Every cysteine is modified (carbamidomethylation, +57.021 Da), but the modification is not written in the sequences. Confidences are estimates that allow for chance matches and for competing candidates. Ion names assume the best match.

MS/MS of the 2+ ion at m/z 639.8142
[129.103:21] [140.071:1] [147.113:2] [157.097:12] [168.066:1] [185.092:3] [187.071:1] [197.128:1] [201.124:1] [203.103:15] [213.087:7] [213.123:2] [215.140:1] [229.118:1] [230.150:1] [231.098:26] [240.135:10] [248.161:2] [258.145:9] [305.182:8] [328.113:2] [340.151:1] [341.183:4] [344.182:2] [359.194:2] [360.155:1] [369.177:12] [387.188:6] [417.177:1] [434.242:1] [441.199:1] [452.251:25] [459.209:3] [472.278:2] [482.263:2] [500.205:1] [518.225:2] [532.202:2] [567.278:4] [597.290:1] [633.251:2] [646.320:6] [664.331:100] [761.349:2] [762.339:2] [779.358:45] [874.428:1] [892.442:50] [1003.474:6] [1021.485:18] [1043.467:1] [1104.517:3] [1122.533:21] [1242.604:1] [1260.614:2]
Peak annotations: 129.10 = a2 | 147.11 = y1 | 157.10 = b2 | 185.09 = internal DP-CO | 201.12 = internal VT | 203.10 = internal TE-CO | 213.09 = internal DP | 229.12 = internal ID | 230.15 = a3 | 231.10 = internal TE | 240.14 = b3-H2O | 248.16 = y2 | 258.15 = b3 | 305.18 = y3 | 328.11 = internal DPD | 344.18 = internal TEI | 359.19 = a4 | 360.16 = internal PDF | 369.18 = b4-H2O | 387.19 = b4 | 417.18 = internal PDFG | 434.24 = y4-H2O | 441.20 = internal IDPD | 452.25 = y4 | 459.21 = internal TEID | 482.26 = b5-H2O | 518.23 = internal PDFGT | 567.28 = y5 | 597.29 = b6-H2O | 646.32 = y6-H2O | 664.33 = y6 | 761.35 = y7-H2O | 762.34 = y7-NH3 | 779.36 = y7 | 874.43 = y8-H2O | 892.44 = y8 | 1003.47 = y9-H2O | 1021.49 = y9 | 1104.52 = y10-H2O | 1122.53 = y10
Potential peptides:
* GVTEIDPDFGTK: high, 99%
Modifications: none; Chemical formula: C56H87N13O21; Calculated mass: 1277.6139 Da; Matched intensity: 95%; Protein: Uncharacterized protein C14orf119 isoform X1 (LOC113499090, A0A7E5W3N0); Protein positions: 112-123; Residues the ladder does not order: G1-V2

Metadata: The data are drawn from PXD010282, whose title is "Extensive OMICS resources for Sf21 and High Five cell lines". Species listed for the study: Spodoptera frugiperda and Trichoplusia ni. Sample details: strain: High Five; material: cells; extract: tryptic peptides, high pH reversed-phase prefractionated; method: MaxQuant Andromeda peak list, HCD FTMS. The proteins underwent trypsin digestion. These are deconvoluted peaks, so an ion of higher charge, the precursor included, can appear at its 1+ m/z.